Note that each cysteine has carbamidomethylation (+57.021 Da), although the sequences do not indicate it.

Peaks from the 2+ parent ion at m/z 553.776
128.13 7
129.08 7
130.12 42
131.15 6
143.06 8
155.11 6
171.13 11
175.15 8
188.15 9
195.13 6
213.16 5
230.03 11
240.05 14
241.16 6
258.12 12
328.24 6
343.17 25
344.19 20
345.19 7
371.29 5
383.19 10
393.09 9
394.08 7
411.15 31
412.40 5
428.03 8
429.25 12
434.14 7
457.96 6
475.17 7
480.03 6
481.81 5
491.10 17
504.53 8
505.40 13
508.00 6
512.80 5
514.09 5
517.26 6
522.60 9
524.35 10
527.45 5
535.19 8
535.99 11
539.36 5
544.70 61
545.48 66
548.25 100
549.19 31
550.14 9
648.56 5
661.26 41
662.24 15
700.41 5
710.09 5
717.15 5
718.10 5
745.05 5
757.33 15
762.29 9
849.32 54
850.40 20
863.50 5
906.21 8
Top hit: QESTLGGGTTR (99%)
Mods: none
Calculated mass: 1105.5364 Da
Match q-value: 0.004
Measured neutral mass: 1105.537 Da
Annotation:
  175.15 y1 +R
  434.14 y4 +GTT
  491.10 y5 +G
  548.25 y6 +G
  661.26 y7 +L
  762.29 y8 +T
  849.32 y9 +S
  240.05 b2-18
  428.03 b4-18
  230.03 a2
  258.12 b2 or y2-18
  544.70 p-18^2+
  545.48 p-17^2+
  549.19 y6 iso1
  662.24 y7 iso1
  850.40 y9 iso1

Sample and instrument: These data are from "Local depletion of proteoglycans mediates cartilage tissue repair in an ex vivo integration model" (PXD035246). The sample analysed here came from Sus scrofa domesticus. Porcine articular cartilage explants were injured (cut) or left uninjured and cultured to study how damaged cartilage surfaces integrate. Newly synthesized proteins were labelled by pulsed SILAC (heavy arginine and lysine for 7 days after a light pre-culture) and the integration tissue was analysed by proteomics. The sample: material: articular cartilage explant; medium: SILAC DMEM with 10% dialyzed FBS, heavy arginine and lysine. The digestion used trypsin. Instrument and fragmentation method: Orbitrap Fusion Lumos, HCD. MS2 resolution: low (0.5 m/z tolerance).